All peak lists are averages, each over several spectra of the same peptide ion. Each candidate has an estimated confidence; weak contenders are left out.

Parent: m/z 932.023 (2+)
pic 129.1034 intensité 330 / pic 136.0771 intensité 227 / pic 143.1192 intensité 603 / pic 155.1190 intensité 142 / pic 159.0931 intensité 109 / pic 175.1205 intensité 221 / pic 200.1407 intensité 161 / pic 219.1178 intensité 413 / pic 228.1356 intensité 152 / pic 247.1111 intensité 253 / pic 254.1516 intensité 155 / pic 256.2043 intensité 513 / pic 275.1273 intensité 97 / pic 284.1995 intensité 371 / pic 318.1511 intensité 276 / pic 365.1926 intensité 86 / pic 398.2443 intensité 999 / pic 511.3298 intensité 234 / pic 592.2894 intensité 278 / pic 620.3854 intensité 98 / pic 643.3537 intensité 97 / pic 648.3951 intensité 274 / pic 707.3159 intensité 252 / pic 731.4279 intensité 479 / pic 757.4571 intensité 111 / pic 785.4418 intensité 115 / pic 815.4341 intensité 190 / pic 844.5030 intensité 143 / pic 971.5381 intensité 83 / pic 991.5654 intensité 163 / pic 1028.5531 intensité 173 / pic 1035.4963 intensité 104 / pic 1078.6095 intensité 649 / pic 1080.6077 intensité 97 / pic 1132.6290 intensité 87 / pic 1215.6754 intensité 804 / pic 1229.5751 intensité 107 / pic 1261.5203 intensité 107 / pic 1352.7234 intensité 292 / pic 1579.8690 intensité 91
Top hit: [Carbamidomethyl]-IINIHHSFLPAFIGAR
How sure: secure, 99%
PTMs: carbamidomethylation on the N-terminus | Formula: C88H135N25O20 | Calculated mass: 1862.0315 Da | Matched intensity: 71% | Protein: Formyltetrahydrofolate deformylase (purU, P37051) | Residues: 185-200 | Order not fixed by the main ion series: I1-I2, P10-A15
Peak assignments: {"a1": 143.12, "y1": 175.12, "int(IN-CO)": 200.14, "int(AF)": 219.12, "int(IN)": 228.14, "a2": 256.20, "int(HH)": 275.13, "b2": 284.20, "int(NIH)": 365.19, "b3": 398.24, "b4": 511.33, "a5": 620.39, "b5": 648.40, "y7": 731.43, "a6": 757.46, "b6": 785.44, "y8": 844.50, "y9": 991.57, "y10": 1078.61, "b9": 1132.63, "y11": 1215.68, "y12": 1352.72, "y14": 1579.87}

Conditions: The analysed material came from Escherichia coli. Fragmented by HCD.